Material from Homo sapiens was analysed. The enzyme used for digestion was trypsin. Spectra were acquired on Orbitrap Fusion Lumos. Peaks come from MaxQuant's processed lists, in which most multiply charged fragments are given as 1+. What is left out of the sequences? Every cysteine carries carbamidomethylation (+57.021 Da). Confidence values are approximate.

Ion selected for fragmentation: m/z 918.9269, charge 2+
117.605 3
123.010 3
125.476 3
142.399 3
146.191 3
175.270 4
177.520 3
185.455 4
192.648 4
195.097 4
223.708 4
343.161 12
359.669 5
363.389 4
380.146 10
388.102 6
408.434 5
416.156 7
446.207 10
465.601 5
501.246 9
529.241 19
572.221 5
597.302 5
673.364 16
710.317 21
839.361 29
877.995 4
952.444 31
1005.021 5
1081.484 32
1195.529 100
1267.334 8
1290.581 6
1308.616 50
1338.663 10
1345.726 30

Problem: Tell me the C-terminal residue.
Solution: Arginine (R)

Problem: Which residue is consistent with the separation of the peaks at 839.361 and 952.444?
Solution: Spacing 113.083 -> leucine or isoleucine (L/I), residue mass 113.084.

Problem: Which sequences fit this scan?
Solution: LDNWLNELETYCTR[Label:13C(6)15N(4)] (confidence 99%)

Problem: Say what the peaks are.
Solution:
y3 446.207
y5 710.317
y6 839.361
y7 952.444
y8 1081.484
y9 1195.529
y10 1308.616
b3 343.161
b4 529.241
a4 501.246
internal-DNW 416.156

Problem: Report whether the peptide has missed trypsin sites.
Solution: No.

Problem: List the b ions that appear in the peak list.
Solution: b3 and b4.

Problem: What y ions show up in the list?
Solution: y3, y5, y6, y7, y8, y9 and y10.